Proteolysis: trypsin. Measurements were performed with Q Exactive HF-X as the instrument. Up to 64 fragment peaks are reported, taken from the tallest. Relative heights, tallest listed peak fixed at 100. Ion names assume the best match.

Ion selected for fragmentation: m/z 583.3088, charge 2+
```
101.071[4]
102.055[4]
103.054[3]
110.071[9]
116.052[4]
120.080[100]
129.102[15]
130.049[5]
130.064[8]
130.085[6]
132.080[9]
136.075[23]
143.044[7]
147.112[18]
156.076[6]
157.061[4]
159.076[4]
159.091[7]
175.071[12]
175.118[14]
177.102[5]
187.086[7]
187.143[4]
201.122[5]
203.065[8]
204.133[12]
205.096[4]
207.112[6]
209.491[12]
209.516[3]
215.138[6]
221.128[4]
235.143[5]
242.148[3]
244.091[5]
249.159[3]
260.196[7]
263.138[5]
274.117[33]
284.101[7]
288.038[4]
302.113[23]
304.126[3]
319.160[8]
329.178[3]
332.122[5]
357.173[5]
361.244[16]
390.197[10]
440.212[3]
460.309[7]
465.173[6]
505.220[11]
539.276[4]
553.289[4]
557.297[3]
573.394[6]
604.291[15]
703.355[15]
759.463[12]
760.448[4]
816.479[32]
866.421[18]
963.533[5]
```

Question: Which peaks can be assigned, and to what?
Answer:
147.112: y1
260.196: y2
361.244: y3
460.309: y4
573.394: y5
759.463: y7
816.479: y8
963.533: y9
203.065: b2
129.102: y1-H2O
130.085: y1-NH3
332.122: b3-H2O
175.071: a2
244.091: int. GGE
357.173: int. GGEI
102.055: imm. E
120.080: imm. F

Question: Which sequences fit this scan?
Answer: DSFGGEIVTLK [almost certain]
Likely interfering peptide: DWYVVDADGK/2 at m/z 584.27, with y2 204.133, b2 302.113, y3 319.160, y4 390.197, b3 465.173, y5 505.220, y6 604.291, y7 703.355, y8 866.421